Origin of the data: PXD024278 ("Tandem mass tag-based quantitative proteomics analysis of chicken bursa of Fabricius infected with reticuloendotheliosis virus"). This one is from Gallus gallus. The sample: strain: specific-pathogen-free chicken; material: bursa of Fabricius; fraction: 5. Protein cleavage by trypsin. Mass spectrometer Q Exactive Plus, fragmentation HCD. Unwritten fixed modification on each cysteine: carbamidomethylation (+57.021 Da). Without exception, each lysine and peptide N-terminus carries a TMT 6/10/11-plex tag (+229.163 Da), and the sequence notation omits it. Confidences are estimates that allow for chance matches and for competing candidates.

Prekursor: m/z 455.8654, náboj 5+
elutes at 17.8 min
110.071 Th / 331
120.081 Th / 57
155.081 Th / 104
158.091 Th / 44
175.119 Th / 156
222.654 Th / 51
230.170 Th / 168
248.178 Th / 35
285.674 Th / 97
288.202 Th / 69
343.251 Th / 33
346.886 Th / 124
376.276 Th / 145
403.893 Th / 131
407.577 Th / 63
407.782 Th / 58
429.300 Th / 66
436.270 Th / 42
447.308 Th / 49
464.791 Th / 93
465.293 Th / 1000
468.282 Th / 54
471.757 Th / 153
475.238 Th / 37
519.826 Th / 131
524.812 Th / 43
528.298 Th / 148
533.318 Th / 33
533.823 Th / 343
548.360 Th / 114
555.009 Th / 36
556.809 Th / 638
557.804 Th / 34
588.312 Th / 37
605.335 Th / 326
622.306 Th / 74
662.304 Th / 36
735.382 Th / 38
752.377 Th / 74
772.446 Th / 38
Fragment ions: 465.29 b4++, 556.81 y9++, 533.82 b5++, 110.07 immonium H, 605.34 y10++, 230.17 tag ion, 471.76 y7++, 528.30 y8++, 376.28 y1+, 548.36 y3+, 155.08 int(PG), 429.30 y2-H2O+, 407.58 b7+++, 407.78 b3++, 468.28 int(PGLSI), 447.31 y2+, 524.81 b5-H2O++, 343.25 b1+
ID: IKNDHPGLSIGDTAK with a sodium ion in place of a proton (+21.982 Da); the site is not settled 90%
Protein match: High mobility group protein B2 (HMGB2, P26584)
Protein positions: 113-127
Taxon: Gallus gallus
Observed mass: 2274.291 Da